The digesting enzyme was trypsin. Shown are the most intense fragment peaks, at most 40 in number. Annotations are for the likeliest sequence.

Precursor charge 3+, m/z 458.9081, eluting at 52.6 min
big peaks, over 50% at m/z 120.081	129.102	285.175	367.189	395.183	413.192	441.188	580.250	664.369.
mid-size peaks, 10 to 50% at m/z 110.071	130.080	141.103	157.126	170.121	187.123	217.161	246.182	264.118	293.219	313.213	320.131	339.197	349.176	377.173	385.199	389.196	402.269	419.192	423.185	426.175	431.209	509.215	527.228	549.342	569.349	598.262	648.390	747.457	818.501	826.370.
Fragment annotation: 246.182 [y2 +VK], 402.269 [y4 +GV], 549.342 [y5 +F], 664.369 [y6 +D], 426.175 [b3 +[+26.0157]-DFH], 527.228 [b4 +T], 264.118 [b4++], 598.262 [b5 +A], 826.370 [b7 +ID], 129.102 [y1-H2O], 509.215 [b4-H2O], 580.250 [b5-H2O], 419.192 [int DFGV], 110.071 [immonium H], 120.081 [immonium F]
Best match: [+26.0157]-DFHTAIDFGVVK (90%)
PTMs: an acetaldehyde adduct on the N-terminus
Theoretical neutral mass: 1373.6980 Da
Mass error: +3.3 ppm
Share of listed intensity explained: 44%
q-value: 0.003
Neutral mass: 1373.702 Da
Order not shown by the fragments: D1-H3, G9-V10, V11-K12